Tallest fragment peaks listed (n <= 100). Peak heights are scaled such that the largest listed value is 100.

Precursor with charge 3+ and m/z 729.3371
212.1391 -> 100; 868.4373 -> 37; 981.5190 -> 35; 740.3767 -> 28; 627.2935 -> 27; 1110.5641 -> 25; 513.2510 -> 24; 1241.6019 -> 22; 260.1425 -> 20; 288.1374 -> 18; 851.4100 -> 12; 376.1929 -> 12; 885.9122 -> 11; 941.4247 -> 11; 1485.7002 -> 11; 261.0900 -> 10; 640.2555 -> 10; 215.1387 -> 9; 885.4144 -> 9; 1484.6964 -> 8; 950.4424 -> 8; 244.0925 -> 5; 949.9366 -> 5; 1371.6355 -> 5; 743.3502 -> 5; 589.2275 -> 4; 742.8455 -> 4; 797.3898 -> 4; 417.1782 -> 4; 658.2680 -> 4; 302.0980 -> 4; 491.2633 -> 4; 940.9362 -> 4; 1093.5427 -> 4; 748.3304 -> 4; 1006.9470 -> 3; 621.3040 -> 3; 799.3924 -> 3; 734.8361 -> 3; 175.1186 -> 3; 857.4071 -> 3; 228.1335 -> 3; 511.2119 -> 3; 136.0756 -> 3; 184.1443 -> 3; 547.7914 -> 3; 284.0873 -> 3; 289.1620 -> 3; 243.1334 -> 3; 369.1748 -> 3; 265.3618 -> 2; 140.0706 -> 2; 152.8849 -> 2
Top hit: K[+27.9949]MEGDLNEMEIQLNHSNR
Confidence: 60%
Alternatives: [+27.9949]-KMEGDLNEMEIQLNHSNR, 30%
Fragment annotation under the best match: 175.1186 (y1), 289.1620 (y2), 376.1929 (y3), 513.2510 (y4), 627.2935 (y5), 740.3767 (y6), 868.4373 (y7), 981.5190 (y8), 491.2633 (y8^2), 1110.5641 (y9), 1241.6019 (y10), 621.3040 (y10^2), 1484.6964 (y12), 742.8455 (y12^2), 799.3924 (y13^2), 885.4144 (y15^2), 949.9366 (y16^2), 288.1374 (b2), 417.1782 (b3), 589.2275 (b5), 851.4100 (y7-NH3), 1093.5427 (y9-NH3), 940.9362 (y16-H2O^2), 941.4247 (y16-NH3^2), 1006.9470 (y17-NH3^2), 260.1425 (a2), 215.1387 (EI-CO internal), 228.1335 (LN internal), 243.1334 (EI internal), 244.0925 (NE internal), 261.0900 (ME internal), 284.0873 (EGD-H2O internal), 302.0980 (EGD internal), 743.3502 (y12^2 M+1), 885.9122 (y15^2 M+1), 950.4424 (y16^2 M+1), 1485.7002 (y12 M+1)

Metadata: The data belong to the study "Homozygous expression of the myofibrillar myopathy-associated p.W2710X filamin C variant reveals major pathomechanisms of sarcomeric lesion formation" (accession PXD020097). In terms of species, the sample is from Mus musculus. Sample conditions: material: soleus muscle fiber sarcoplasm, laser-microdissected; extract: tryptic digest. The peptides come from proteins digested with trypsin. Data were collected on Q Exactive.